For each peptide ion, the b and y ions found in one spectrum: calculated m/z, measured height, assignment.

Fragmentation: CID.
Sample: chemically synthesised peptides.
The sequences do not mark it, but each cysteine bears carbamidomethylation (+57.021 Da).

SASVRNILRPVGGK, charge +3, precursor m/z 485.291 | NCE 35
147.11 ... 23 <y1>
159.08 ... 41 <b2>
204.13 ... 11 <y2>
229.14 ... 19 <y5++>
246.11 ... 16 <b3>
251.14 ... 4 <b5++>
261.16 ... 43 <y3>
308.16 ... 1 <b6++>
345.18 ... 2 <b4>
360.22 ... 8 <y4>
363.73 ... 25 <y7++>
364.71 ... 16 <b7++>
420.28 ... 21 <y8++>
421.25 ... 23 <b8++>
457.28 ... 127 <y5>
477.30 ... 43 <y9++>
499.30 ... 104 <b9++>
501.28 ... 18 <b5>
547.83 ... 8 <b10++>
555.35 ... 19 <y10++>
597.36 ... 105 <b11++>
604.88 ... 26 <y11++>
613.38 ... 69 <y6>
615.32 ... 45 <b6>
625.87 ... 131 <b12++>
648.40 ... 533 <y12++>
654.38 ... 999 <b13++>
683.92 ... 49 <y13++>
726.46 ... 46 <y7>
728.40 ... 40 <b7>
839.55 ... 2 <y8>
841.49 ... 19 <b8>
953.59 ... 6 <y9>
997.59 ... 2 <b9>
1094.64 ... 1 <b10>

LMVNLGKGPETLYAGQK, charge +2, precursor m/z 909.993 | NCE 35
275.17 ... 11 <y2>
332.19 ... 71 <y3>
344.20 ... 30 <b3>
403.23 ... 139 <y4>
407.24 ... 6 <b8++>
455.24 ... 15 <y8++>
458.24 ... 91 <b4>
520.28 ... 22 <b10++>
532.27 ... 4 <y10++>
566.29 ... 151 <y5>
571.33 ... 147 <b5>
596.32 ... 33 <y11++>
624.83 ... 17 <y12++>
627.35 ... 4 <b12++>
628.35 ... 45 <b6>
679.38 ... 85 <y6>
681.37 ... 50 <y13++>
708.88 ... 14 <b13++>
738.40 ... 132 <y14++>
744.40 ... 60 <b14++>
756.44 ... 103 <b7>
780.43 ... 150 <y7>
787.93 ... 259 <y15++>
813.47 ... 105 <b8>
836.94 ... 40 <b16++>
853.45 ... 39 <y16++>
1006.52 ... 257 <y9>
1039.56 ... 45 <b10>
1063.54 ... 999 <y10>
1140.61 ... 38 <b11>
1191.64 ... 204 <y11>
1248.66 ... 555 <y12>
1253.69 ... 92 <b12>
1361.74 ... 100 <y13>
1416.76 ... 55 <b13>
1475.79 ... 35 <y14>
1487.79 ... 64 <b14>
1544.81 ... 13 <b15>
1574.85 ... 19 <y15>
1672.87 ... 29 <b16>

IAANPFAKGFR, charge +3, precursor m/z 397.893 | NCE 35
161.60 ... 1 <y2++>
175.12 ... 1 <y1>
185.13 ... 170 <b2>
190.11 ... 1 <y3++>
254.16 ... 3 <y4++>
256.17 ... 9 <b3>
289.67 ... 2 <y5++>
322.19 ... 1 <y2>
363.21 ... 3 <y6++>
370.21 ... 19 <b4>
379.21 ... 19 <y3>
407.23 ... 1 <b8++>
411.73 ... 64 <y7++>
435.75 ... 1 <b9++>
467.26 ... 2 <b5>
468.76 ... 43 <y8++>
504.27 ... 999 <y9++>
507.30 ... 6 <y4>
509.28 ... 3 <b10++>
539.79 ... 797 <y10++>
578.34 ... 5 <y5>
614.33 ... 3 <b6>
685.37 ... 2 <b7>
725.41 ... 1 <y6>
822.46 ... 3 <y7>

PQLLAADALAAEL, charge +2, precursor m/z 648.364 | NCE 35
226.12 ... 13 <b2>
261.14 ... 172 <y2>
332.18 ... 169 <y3>
339.20 ... 78 <b3>
403.22 ... 288 <y4>
452.29 ... 176 <b4>
516.30 ... 213 <y5>
523.32 ... 221 <b5>
587.34 ... 132 <y6>
594.36 ... 999 <b6>
702.37 ... 594 <y7>
709.39 ... 206 <b7>
773.40 ... 176 <y8>
780.43 ... 281 <b8>
844.44 ... 157 <y9>
893.51 ... 790 <b9>
957.53 ... 66 <y10>
964.55 ... 669 <b10>
1035.58 ... 906 <b11>
1070.61 ... 4 <y11>
1164.63 ... 141 <b12>

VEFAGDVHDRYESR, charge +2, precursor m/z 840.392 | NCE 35
262.15 ... 329 <y2>
376.19 ... 30 <b3>
391.19 ... 105 <y3>
428.20 ... 17 <b8++>
447.22 ... 36 <b4>
481.73 ... 46 <y7++>
485.72 ... 25 <b9++>
504.25 ... 22 <b5>
531.26 ... 999 <y8++>
554.26 ... 347 <y4>
588.77 ... 82 <y9++>
617.28 ... 39 <y10++>
619.27 ... 112 <b6>
652.80 ... 106 <y11++>
710.36 ... 913 <y5>
718.34 ... 93 <b7>
726.34 ... 998 <y12++>
753.34 ... 32 <b13++>
790.86 ... 34 <y13++>
825.38 ... 24 <y6>
855.40 ... 62 <b8>
962.44 ... 22 <y7>
970.43 ... 765 <b9>
1061.51 ... 148 <y8>
1126.53 ... 105 <b10>
1176.54 ... 16 <y9>
1233.56 ... 11 <y10>
1289.59 ... 31 <b11>
1304.60 ... 5 <y11>
1418.63 ... 551 <b12>
1505.67 ... 21 <b13>

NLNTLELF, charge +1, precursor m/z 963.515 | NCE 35
279.17 ... 2 <y2>
342.18 ... 17 <b3>
408.21 ... 21 <y3>
443.22 ... 61 <b4>
521.30 ... 66 <y4>
556.31 ... 207 <b5>
622.34 ... 61 <y5>
685.35 ... 517 <b6>
736.39 ... 108 <y6>
798.44 ... 999 <b7>
849.47 ... 10 <y7>

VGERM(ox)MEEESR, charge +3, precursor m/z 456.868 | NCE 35
157.10 ... 25 <b2>
175.12 ... 19 <y1>
196.10 ... 1 <y3++>
221.62 ... 1 <b4++>
262.15 ... 99 <y2>
286.14 ... 11 <b3>
295.14 ... 7 <b5++>
325.14 ... 3 <y5++>
360.66 ... 43 <b6++>
390.66 ... 6 <y6++>
391.19 ... 122 <y3>
425.18 ... 202 <b7++>
442.24 ... 14 <b4>
464.18 ... 2 <y7++>
489.70 ... 81 <b8++>
520.24 ... 268 <y4>
542.23 ... 85 <y8++>
554.23 ... 58 <b9++>
589.28 ... 13 <b5>
597.74 ... 55 <b10++>
606.75 ... 301 <y9++>
635.26 ... 999 <y10++>
649.28 ... 99 <y5>
720.32 ... 26 <b6>
780.32 ... 9 <y6>
849.36 ... 13 <b7>
927.35 ... 1 <y7>
978.40 ... 3 <b8>

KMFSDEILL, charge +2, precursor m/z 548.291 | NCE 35
245.19 ... 288 <y2>
260.14 ... 22 <b2>
358.27 ... 36 <y3>
407.21 ... 62 <b3>
426.20 ... 119 <b7++>
482.74 ... 994 <b8++>
487.31 ... 24 <y4>
494.24 ... 36 <b4>
602.34 ... 11 <y5>
609.27 ... 29 <b5>
689.37 ... 35 <y6>
738.31 ... 87 <b6>
836.44 ... 251 <y7>
851.40 ... 999 <b7>
964.48 ... 920 <b8>
967.48 ... 3 <y8>

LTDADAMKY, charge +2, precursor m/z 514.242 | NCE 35
182.08 ... 292 <y1>
215.14 ... 341 <b2>
310.18 ... 223 <y2>
330.17 ... 37 <b3>
401.20 ... 49 <b4>
441.22 ... 72 <y3>
457.70 ... 44 <y8++>
587.27 ... 46 <b6>
627.28 ... 243 <y5>
698.32 ... 86 <y6>
718.31 ... 271 <b7>
813.34 ... 999 <y7>
846.40 ... 373 <b8>
914.39 ... 285 <y8>